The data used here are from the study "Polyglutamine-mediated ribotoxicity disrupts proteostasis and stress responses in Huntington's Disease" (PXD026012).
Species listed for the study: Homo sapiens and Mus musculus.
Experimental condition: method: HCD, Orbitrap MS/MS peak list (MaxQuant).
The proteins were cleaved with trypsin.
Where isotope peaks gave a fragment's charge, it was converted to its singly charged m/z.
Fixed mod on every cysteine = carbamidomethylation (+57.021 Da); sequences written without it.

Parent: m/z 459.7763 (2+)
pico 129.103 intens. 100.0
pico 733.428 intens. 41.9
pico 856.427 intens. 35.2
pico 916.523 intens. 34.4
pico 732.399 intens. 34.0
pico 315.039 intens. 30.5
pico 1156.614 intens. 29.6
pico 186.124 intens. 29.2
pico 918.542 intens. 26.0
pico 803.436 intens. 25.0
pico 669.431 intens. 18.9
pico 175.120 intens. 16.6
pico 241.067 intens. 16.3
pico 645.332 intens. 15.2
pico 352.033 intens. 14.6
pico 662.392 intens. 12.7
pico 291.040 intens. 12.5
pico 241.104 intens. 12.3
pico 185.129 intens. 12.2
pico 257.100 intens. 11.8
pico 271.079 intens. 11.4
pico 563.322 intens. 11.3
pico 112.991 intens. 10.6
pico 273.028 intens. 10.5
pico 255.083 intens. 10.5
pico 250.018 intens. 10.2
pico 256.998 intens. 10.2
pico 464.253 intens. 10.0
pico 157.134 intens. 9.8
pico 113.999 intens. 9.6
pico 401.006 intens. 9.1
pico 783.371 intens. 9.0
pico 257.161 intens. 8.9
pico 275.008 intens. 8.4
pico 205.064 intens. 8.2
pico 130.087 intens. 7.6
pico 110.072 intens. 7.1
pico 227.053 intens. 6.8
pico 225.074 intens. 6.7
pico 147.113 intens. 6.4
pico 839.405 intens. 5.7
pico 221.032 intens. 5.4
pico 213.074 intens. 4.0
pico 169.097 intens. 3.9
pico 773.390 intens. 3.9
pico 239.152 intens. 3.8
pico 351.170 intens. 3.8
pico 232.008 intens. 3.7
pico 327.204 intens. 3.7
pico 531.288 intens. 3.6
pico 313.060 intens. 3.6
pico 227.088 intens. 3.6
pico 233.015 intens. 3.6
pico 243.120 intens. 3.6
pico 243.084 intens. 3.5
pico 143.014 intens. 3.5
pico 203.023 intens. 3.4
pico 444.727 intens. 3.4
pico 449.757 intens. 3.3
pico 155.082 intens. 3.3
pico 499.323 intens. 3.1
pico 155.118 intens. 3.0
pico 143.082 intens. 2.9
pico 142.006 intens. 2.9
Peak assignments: y1-H2O = 129.103; y1-NH3 = 130.087; y1 = 147.113; b2-NH3 = 169.097; b2 = 186.124; b3-H2O = 239.152; b3 = 257.161; y3 = 351.170; y4 = 464.253; y5-CH4SO = 499.323; y5 = 563.322; y6 = 662.392; y7-CH4SO = 669.431; y7 = 733.428; precursor = 918.542
Sequence: GKAVVLM(ox)GK (confident)
PTMs: oxidation on M7
Theoretical neutral mass: 917.5368 Da
Precursor mass error: +1.3 ppm
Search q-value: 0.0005